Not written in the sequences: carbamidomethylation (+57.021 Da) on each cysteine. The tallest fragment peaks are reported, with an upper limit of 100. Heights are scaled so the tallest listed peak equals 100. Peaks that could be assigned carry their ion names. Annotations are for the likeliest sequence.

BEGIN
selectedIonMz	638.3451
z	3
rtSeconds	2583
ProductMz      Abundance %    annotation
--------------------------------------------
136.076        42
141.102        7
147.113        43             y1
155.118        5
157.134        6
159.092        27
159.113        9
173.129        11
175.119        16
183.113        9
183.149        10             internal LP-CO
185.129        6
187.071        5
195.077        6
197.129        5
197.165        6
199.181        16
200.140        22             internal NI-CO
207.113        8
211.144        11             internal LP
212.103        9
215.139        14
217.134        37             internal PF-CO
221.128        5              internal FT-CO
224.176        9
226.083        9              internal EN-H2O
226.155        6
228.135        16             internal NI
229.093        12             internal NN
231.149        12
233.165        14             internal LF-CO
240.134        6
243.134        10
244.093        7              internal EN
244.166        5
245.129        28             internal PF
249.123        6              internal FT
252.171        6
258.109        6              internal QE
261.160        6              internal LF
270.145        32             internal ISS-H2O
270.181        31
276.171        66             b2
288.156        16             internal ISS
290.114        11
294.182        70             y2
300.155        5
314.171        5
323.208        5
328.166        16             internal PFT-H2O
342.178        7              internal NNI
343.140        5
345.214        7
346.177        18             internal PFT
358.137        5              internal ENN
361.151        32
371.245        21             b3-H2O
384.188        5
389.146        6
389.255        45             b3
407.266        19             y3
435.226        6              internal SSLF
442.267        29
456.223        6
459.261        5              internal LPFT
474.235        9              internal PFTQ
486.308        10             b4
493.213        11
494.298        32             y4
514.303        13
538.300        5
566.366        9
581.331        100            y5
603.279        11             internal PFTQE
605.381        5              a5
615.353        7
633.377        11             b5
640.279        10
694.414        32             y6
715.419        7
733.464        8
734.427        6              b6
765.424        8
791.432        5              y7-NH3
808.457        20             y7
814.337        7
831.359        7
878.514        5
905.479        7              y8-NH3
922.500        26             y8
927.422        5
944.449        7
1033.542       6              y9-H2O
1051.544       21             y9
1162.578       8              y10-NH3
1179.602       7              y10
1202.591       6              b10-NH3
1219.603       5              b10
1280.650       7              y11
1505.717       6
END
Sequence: FKLPFTQENNISSLFK (99%)
Modified residues: none
Formula: C90H137N21O25
Protein match: Uncharacterized protein (PF3D7_1327400, A0A5K1K8S4)
Measured neutral mass: 1912.013 Da

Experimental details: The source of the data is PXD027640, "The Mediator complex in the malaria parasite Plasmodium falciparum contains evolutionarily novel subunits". The analysed material came from Plasmodium falciparum 3D7. Cleaved with trypsin. Spectra were acquired on Q Exactive.